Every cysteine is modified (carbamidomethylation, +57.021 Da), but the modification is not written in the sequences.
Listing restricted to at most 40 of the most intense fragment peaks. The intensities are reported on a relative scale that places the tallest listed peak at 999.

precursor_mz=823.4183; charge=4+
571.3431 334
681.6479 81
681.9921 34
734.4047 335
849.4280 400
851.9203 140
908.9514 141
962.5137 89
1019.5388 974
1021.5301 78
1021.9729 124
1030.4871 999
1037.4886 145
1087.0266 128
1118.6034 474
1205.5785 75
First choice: IGDKFTFSTAHPLTEGNQDIVGIDYPDLVK [90%]
Chemical formula: C149H228N36O48 | Precursor mass error: -2.0 ppm | Matched intensity: 93% | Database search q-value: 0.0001 | Source protein: Pyruvate kinase (pykA, Q88N54) | Observed mass: 3289.644 Da | Order not shown by the fragments: I1-H11, P12-G16, Q18-D19, P26-K30
Peak identities: 571.3431 y5, 734.4047 y6, 849.4280 y7, 851.9203 b16^2, 908.9514 b17^2, 962.5137 y8, 1019.5388 y9, 1021.9729 b19-NH3^2, 1030.4871 b19^2, 1087.0266 b20^2, 1118.6034 y10, 1205.5785 b11

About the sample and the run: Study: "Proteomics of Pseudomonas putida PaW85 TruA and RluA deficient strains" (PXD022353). The sample comes from Pseudomonas putida KT2440. The sample: strain: PaW85 (KT2440 isogenic); material: whole cells; genotype: wild type; medium: M9 glucose + casamino acids; time: mid-log phase. Proteolysis was carried out with trypsin. Recorded on LTQ Orbitrap XL.